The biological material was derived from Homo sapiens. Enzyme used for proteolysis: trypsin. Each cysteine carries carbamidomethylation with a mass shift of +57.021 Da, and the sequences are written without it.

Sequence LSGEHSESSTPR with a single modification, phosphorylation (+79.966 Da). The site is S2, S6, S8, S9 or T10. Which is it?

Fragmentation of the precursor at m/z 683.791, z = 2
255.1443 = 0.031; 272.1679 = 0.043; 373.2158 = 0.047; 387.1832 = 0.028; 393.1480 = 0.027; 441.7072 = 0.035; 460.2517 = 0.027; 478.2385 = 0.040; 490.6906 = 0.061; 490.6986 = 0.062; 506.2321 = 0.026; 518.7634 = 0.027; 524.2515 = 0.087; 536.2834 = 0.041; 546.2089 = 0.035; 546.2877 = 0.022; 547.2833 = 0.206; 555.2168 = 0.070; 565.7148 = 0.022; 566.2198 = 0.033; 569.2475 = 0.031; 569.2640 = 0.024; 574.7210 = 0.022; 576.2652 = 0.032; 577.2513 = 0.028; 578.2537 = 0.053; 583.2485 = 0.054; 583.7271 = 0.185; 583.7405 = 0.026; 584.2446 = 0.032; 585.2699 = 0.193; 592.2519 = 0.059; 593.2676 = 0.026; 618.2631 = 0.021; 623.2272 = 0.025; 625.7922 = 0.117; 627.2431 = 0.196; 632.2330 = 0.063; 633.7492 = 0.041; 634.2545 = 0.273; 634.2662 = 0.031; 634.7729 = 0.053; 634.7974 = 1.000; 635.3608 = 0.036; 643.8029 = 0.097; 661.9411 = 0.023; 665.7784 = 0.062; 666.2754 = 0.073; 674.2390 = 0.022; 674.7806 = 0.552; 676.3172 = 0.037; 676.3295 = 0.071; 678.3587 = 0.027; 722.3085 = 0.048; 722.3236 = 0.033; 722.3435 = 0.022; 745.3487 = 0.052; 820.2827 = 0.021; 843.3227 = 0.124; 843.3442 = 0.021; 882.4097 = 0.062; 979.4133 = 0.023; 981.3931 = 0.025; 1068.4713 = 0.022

The site is S6, and the peptide is written LSGEHS(ph)ESSTPR. ion(s): y5 at 547.2833, y6 at 676.3295 and b7 at 820.2827 | fits: S6 | does not fit: S8. Take y4 at 460.2517, y5 at 547.2833 and y6 at 676.3295: this evidence fits S6 and not S9. Placement on S6 fits b5 at 524.2515, y10^2 at 583.7271 and y7 at 843.3227; placement on S2 does not.

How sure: secure, 99%
Ions assigned: y2-NH3 = 255.1443, y2 = 272.1679, y3 = 373.2158, b4 = 387.1832, y8-H3PO4^2 = 441.7072, y4 = 460.2517, y8^2 = 490.6986, b5-H2O = 506.2321, b5 = 524.2515, y9-H2O^2 = 546.2089, y5 = 547.2833, y9^2 = 555.2168, y10-H2O^2 = 574.7210, y11-H3PO4^2 = 578.2537, y10^2 = 583.7271, b6-H3PO4 = 593.2676, y11^2 = 627.2431, precursor-H3PO4^2 = 634.7974, precursor-H2O^2 = 674.7806, y6 = 676.3295, b7-H3PO4 = 722.3085, y7-H3PO4 = 745.3487, b7 = 820.2827, y7 = 843.3227, y8-H3PO4 = 882.4097, y10-H3PO4 = 1068.4713